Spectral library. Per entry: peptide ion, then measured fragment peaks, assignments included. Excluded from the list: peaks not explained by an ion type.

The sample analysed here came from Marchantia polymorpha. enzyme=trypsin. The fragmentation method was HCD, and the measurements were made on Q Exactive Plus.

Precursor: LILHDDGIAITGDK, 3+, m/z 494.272
110.071|20 (immonium H)
129.102|23 (y(1)-H2O)
130.086|13 (y(1)-NH3)
143.118|23 (GI-CO internal)
147.113|25 (y(1))
157.133|33 (IA-CO internal)
159.076|6 (TG internal)
171.113|7 (GI internal)
185.129|13 (IA internal)
187.144|5 (IT-CO internal)
199.180|43 (a(2))
215.138|11 (IT internal)
223.155|6 (LH-CO internal)
227.175|11 (b(2))
251.150|20 (LH internal)
253.093|7 (HD internal)
254.149|24 (ITG-H2O internal)
262.139|17 (y(2))
272.160|11 (ITG internal)
274.102|5 (TGD internal)
319.160|34 (y(3))
366.177|5 (LHD internal)
402.197|5 (y(4)-H2O)
420.208|100 (y(4))
425.140|5 (HDDG internal)
477.317|5 (b(4))
533.291|39 (y(5))
571.277|22 (y(11)++)
604.328|67 (y(6))
627.820|10 (y(12)++)
736.396|10 (a(7))
764.392|60 (b(7))
849.482|10 (a(8))
877.477|19 (b(8))
948.513|13 (b(9))
1004.486|12 (y(10))
Estimated probability: 99%

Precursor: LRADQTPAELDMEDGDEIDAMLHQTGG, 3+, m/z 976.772
102.055|11 (immonium E)
104.053|20 (immonium M)
110.071|10 (immonium H)
169.097|11 (PA internal)
219.079|9 (DM-CO internal)
245.076|9 (ED internal)
247.074|8 (DM internal)
261.090|10 (ME internal)
266.124|15 (HQ internal)
298.139|29 (PAE internal)
358.160|7 (ELD internal)
362.166|9 (y(4))
376.116|13 (DME internal)
411.225|9 (PAEL internal)
417.123|12 (EDGD internal)
427.232|7 (b(8)++)
456.255|17 (b(4))
491.749|22 (b(9)++)
499.224|50 (y(5))
526.249|31 (PAELD internal)
584.315|22 (b(5))
605.805|24 (b(11)++)
612.307|25 (y(6))
685.361|100 (b(6))
743.346|23 (y(7))
797.361|11 (y(8)-NH3)
814.386|27 (y(8))
853.451|31 (b(8))
879.384|7 (b(16)++)
929.413|54 (y(9))
934.902|7 (b(17)-H2O++)
943.904|9 (b(17)++)
982.493|65 (b(9))
1042.494|27 (y(10))
1095.576|34 (b(10))
1171.539|14 (y(11))
1210.602|56 (b(11))
1286.562|10 (y(12))
1341.646|15 (b(12))
1343.589|21 (y(13))
1458.616|22 (y(14))
1470.693|13 (b(13))
1585.716|7 (b(14))
1587.653|11 (y(15))
Estimated probability: 99%